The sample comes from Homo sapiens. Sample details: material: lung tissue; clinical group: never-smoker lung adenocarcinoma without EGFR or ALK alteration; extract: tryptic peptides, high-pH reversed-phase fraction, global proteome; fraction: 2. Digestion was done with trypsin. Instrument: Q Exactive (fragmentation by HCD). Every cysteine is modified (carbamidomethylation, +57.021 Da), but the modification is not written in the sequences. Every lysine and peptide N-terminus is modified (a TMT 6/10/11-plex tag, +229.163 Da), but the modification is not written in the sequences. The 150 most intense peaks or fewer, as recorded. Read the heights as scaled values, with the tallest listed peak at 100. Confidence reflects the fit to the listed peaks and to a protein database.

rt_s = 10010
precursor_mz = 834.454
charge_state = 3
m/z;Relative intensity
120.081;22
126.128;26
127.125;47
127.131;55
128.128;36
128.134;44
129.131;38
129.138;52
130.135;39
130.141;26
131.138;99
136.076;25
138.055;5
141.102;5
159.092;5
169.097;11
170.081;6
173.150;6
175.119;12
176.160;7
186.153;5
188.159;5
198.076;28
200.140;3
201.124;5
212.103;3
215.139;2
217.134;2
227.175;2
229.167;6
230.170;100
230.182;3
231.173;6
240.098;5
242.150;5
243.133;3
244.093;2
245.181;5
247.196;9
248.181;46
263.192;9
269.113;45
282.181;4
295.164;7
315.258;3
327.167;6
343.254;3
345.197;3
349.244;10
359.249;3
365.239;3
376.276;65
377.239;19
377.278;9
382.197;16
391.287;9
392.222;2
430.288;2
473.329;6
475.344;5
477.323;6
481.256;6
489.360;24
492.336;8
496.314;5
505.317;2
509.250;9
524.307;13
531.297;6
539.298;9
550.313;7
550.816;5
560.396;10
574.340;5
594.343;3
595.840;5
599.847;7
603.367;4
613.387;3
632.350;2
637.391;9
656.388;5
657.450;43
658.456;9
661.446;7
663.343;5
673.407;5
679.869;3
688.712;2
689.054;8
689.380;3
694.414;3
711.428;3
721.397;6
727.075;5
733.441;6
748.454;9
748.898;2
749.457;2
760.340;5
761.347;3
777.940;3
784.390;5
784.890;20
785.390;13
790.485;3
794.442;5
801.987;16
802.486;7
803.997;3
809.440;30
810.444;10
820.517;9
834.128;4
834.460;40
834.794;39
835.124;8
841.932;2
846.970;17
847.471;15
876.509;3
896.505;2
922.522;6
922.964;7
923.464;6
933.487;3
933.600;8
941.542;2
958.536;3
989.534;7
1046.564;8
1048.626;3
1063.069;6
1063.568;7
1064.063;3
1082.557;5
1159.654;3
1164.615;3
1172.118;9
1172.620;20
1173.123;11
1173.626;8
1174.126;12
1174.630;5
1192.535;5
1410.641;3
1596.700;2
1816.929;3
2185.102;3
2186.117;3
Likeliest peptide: FFLGDLCSRQDLYPALK [0.90]
Chemical formula: C110[13C]8H183N25[15N]2O30S; Theoretical neutral mass: 2500.3554 Da; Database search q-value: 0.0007; Protein: Sterol-4-alpha-carboxylate 3-dehydrogenase, decarboxylating (NSDHL, Q15738); Protein positions: 80-96; Taxon: Homo sapiens; Neutral mass: 2500.340 Da; Order taken from the database: S8-R9
Fragment ions:
ion	m/z
F immonium	120.081
reporter ion	126.128
reporter ion	127.125
reporter ion	127.131
reporter ion	128.128
reporter ion	128.134
reporter ion	129.131
reporter ion	129.138
reporter ion	130.135
reporter ion	130.141
reporter ion	131.138
Y immonium	136.076
tag ion	230.170
tag ion iso1	231.173
y2++	245.181
int PAL	282.181
a1	349.244
y1-NH3	359.249
y1	376.276
b1	377.239
y1 iso1	377.278
y2	489.360
a2	496.314
b2	524.307
y3	560.396
b3	637.391
y4	657.450
y4 iso1	658.456
b9++	663.343
b4	694.414
b11++	784.890
b11++ iso1	785.390
b5	809.440
b5 iso1	810.444
y5	820.517
precursor+++	834.460
precursor+++ iso1	834.794
precursor+++ iso2	835.124
y12++	846.970
y12++ iso1	847.471
b6	922.522
b13++	922.964
b13++ iso1	923.464
y6	933.600
y15++	989.534
y7	1048.626
y16++	1063.069
y16++ iso1	1063.568
y16++ iso2	1064.063
b7	1082.557
y8-NH3	1159.654